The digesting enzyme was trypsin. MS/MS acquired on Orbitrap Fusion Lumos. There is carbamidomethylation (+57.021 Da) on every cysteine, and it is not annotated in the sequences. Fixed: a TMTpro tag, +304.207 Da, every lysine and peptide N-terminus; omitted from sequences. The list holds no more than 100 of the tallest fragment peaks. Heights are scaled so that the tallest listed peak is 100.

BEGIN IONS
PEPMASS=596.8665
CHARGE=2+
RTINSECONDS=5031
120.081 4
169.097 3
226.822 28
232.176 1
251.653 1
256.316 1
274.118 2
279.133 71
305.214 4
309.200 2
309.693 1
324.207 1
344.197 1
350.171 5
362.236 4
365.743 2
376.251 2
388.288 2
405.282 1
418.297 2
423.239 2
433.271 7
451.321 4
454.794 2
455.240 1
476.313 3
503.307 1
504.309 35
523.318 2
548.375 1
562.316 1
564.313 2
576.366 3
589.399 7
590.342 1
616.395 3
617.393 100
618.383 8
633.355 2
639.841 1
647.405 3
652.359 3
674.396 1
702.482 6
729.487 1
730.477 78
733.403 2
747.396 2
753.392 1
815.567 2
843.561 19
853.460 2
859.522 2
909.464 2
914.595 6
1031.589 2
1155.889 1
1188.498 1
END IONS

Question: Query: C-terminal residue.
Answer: Tyrosine (Y)

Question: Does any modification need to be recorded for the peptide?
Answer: Nope.

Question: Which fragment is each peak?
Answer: 279.133 y2 | 350.171 y3 | 362.236 b1 | 433.271 b2 | 504.309 b3 | 617.393 b4 | 730.477 b5 | 843.561 b6 | 914.595 b7 | 476.313 a3 | 589.399 a4 | 702.482 a5 | 815.567 a6 | 169.097 AP internal | 305.214 whole tag

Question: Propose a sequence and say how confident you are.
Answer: GAALIIAPY - confident

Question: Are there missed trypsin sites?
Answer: The peptide contains none.

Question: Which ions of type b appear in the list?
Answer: b1, b2, b3, b4, b5, b6 and b7.